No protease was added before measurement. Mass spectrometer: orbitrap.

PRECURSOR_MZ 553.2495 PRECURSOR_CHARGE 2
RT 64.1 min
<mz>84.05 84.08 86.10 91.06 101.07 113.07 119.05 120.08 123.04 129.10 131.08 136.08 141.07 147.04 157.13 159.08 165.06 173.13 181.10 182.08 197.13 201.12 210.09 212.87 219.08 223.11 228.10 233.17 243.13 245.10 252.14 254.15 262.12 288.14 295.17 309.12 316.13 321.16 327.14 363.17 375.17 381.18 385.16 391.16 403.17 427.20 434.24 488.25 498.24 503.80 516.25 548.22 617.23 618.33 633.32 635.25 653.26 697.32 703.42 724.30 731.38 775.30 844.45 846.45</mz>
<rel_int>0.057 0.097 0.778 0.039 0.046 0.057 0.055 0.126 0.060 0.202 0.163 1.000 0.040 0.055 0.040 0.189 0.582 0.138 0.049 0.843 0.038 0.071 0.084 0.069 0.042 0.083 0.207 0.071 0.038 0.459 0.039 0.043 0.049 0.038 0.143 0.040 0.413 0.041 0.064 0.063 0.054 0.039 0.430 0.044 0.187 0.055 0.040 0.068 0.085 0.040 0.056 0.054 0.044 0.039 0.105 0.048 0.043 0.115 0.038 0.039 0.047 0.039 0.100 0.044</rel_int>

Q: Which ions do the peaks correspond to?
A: y1 +Y 182.08 | y2 +L 295.17 | y6 697.32 | b2 +AS 159.08 | b6 653.26 | b7 +A 724.30 | y6-CH4SO 633.32 | b2-H2O 141.07 | b3-H2O 228.10 | b4-H2O 391.16 | b6-H2O 635.25 | a2 131.08 | int SL-CO 173.13 | int SL 201.12 | int M[Oxidation]A 219.08 | int PM[Oxidation] 245.10 | int PM[Oxidation]A 316.13 | int PM[Oxidation]AS 403.17 | int PM[Oxidation]ASL 516.25 | immonium L/I 86.10 | immonium Y 136.08

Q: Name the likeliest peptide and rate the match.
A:
1. ASSYPM[Oxidation]ASLY (confident, 99%)

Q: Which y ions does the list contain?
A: y1, y2 and y6.

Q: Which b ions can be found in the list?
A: b2, b6 and b7.

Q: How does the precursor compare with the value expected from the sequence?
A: Calculated m/z 553.2472 implies an error of +4.2 ppm.